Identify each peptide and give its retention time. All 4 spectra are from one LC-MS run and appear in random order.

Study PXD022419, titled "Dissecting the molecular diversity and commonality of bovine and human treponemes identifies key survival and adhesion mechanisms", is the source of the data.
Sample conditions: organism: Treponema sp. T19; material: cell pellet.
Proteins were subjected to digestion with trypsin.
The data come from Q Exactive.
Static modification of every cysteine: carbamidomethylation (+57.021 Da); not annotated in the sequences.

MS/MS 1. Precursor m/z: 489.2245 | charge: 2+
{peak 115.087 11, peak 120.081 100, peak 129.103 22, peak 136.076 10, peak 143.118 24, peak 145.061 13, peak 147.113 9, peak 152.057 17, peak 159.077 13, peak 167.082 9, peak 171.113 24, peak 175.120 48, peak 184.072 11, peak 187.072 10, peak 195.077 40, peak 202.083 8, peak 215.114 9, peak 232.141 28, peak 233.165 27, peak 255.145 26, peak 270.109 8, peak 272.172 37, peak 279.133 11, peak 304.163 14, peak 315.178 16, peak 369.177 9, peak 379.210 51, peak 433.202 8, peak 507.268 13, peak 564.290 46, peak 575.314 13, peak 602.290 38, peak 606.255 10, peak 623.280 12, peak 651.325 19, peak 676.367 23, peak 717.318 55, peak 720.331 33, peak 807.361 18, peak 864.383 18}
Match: (-17.03)-QTGGSGQFGR (90%)
Peak assignments:
120.081  immonium F
175.120  y1
184.072  int(GGS-H2O)
195.077  b2-H2O
202.083  int(GGS)
215.114  y2-NH3
232.141  y2
270.109  b3
379.210  y3
507.268  y4
564.290  y5
651.325  y6
RT (min): 30.4

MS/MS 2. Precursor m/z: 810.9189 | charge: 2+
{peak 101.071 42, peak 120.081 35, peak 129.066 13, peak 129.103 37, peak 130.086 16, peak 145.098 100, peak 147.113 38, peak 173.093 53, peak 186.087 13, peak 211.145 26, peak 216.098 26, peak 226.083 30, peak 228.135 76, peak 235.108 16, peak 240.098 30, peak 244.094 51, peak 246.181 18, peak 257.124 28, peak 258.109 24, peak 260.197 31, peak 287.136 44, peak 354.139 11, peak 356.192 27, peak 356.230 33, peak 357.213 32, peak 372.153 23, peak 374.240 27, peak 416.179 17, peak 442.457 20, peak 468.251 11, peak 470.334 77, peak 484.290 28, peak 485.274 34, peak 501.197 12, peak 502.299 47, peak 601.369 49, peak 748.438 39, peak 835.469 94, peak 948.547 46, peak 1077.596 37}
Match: TANEQELSFVQQVK (99%)
Peak assignments:
101.071  immonium Q
120.081  immonium F
129.103  y1-H2O
130.086  y1-NH3
145.098  a2
147.113  y1
173.093  b2
186.087  int(AN)
216.098  int(NE-CO)
226.083  int(NE-H2O)
228.135  int(VQ)
235.108  int(SF)
240.098  int(EQ-H2O)
244.094  int(NE)
246.181  y2
257.124  int(QQ)
258.109  int(EQ)
287.136  b3
354.139  int(NEQ-H2O)
356.192  int(VQQ)
356.230  y3-H2O
357.213  y3-NH3
372.153  int(NEQ)
374.240  y3
416.179  b4
484.290  y4-H2O
485.274  y4-NH3
501.197  int(NEQE)
502.299  y4
601.369  y5
748.438  y6
835.469  y7
948.547  y8
1077.596  y9
RT (min): 47.9

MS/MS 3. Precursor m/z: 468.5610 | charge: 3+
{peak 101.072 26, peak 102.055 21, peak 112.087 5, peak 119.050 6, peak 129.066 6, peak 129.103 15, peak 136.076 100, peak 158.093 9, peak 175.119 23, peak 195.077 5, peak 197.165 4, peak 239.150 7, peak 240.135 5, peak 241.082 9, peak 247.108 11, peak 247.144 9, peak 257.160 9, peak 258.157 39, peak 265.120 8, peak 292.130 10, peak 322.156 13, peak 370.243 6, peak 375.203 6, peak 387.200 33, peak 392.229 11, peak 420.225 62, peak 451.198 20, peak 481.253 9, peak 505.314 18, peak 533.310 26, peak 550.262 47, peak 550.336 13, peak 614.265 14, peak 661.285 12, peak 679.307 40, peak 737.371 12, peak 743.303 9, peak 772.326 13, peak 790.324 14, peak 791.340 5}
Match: KGAYLQEYEM(+15.99)R (99%)
Peak assignments:
101.072  immonium Q
102.055  immonium E
112.087  immonium R-NH3
129.066  int(GA)
136.076  immonium Y
158.093  y1-NH3
175.119  y1
239.150  b3-H2O
240.135  b3-NH3
257.160  b3
258.157  b5-H2O(2+)
292.130  int(GAY)
322.156  y2
387.200  b7-NH3(2+)
392.229  a4
420.225  b4
451.198  y3
505.314  a5
533.310  b5
550.262  y4-CH4SO
614.265  y4
679.307  y5-CH4SO
743.303  y5
RT (min): 30.5

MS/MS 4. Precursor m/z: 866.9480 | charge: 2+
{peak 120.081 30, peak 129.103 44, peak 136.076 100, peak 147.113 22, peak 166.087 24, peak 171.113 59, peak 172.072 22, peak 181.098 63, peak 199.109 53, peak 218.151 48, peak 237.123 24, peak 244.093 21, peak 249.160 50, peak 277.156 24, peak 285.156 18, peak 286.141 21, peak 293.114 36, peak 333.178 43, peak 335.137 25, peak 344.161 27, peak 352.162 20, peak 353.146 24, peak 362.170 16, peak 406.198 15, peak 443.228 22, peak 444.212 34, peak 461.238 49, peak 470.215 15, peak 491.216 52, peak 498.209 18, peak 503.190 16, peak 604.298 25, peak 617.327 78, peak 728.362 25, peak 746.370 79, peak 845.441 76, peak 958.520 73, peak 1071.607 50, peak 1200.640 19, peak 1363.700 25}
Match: GNPTYELLVEGVQDAK (99%)
Peak assignments:
129.103  y1-H2O
136.076  immonium Y
147.113  y1
171.113  int(PT-CO)
172.072  b2
181.098  int(PT-H2O)
199.109  int(PT)
218.151  y2
244.093  int(QD)
285.156  int(GVQ)
286.141  int(VEG)
293.114  int(YE)
333.178  y3
344.161  int(PTY-H2O)
352.162  b4-H2O
353.146  b4-NH3
362.170  int(PTY)
406.198  int(YEL)
443.228  y4-H2O
444.212  y4-NH3
461.238  y4
491.216  int(PTYE)
604.298  int(PTYEL)
617.327  y6
728.362  y7-H2O
746.370  y7
845.441  y8
958.520  y9
1071.607  y10
RT (min): 76.0